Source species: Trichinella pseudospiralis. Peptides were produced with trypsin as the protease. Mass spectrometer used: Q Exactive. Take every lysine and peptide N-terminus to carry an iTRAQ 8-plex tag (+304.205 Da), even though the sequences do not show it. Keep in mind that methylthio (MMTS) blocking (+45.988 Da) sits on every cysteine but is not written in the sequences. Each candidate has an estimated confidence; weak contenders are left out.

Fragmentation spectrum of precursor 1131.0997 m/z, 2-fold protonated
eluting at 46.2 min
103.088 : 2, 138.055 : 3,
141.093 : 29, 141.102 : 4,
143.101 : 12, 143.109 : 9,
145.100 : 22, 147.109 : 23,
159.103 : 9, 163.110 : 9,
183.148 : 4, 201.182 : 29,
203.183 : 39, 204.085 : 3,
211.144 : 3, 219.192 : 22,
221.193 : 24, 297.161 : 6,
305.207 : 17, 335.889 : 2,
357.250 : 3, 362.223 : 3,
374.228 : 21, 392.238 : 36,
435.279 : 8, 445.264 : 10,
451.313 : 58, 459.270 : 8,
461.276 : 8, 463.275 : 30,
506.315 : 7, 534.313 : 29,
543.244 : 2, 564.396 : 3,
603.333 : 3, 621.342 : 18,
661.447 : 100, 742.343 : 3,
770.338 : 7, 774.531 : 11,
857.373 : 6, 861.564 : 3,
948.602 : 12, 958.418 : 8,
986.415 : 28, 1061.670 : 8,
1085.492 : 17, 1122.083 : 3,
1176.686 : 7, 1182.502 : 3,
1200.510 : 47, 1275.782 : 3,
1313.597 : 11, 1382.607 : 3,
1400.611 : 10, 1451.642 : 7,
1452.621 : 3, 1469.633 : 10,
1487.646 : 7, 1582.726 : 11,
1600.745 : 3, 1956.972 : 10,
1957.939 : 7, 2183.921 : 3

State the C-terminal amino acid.
That is lysine (K).

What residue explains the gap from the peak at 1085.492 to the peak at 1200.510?
That is a gap of 115.018, so it matches aspartate (D) (residue mass 115.027).

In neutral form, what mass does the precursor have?
Applying (m/z − 1.00728) × 2 yields 2260.185 Da.

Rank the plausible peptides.
SAASCSEVDISSLPLK, confident, 99%

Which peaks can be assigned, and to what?
451.313 → y1
564.396 → y2
661.447 → y3
774.531 → y4
861.564 → y5
948.602 → y6
1061.670 → y7
1176.686 → y8
1275.782 → y9
392.238 → b1
463.275 → b2
534.313 → b3
621.342 → b4
770.338 → b5
857.373 → b6
986.415 → b7
1085.492 → b8
1200.510 → b9
1313.597 → b10
1400.611 → b11
1487.646 → b12
1600.745 → b13
445.264 → b2-H2O
603.333 → b4-H2O
1182.502 → b9-H2O
1382.607 → b11-H2O
1469.633 → b12-H2O
1582.726 → b13-H2O
435.279 → a2
506.315 → a3
742.343 → a5
958.418 → a7
1122.083 → prec-H2O²⁺
305.207 → whole tag

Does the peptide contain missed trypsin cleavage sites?
Missed sites: 0.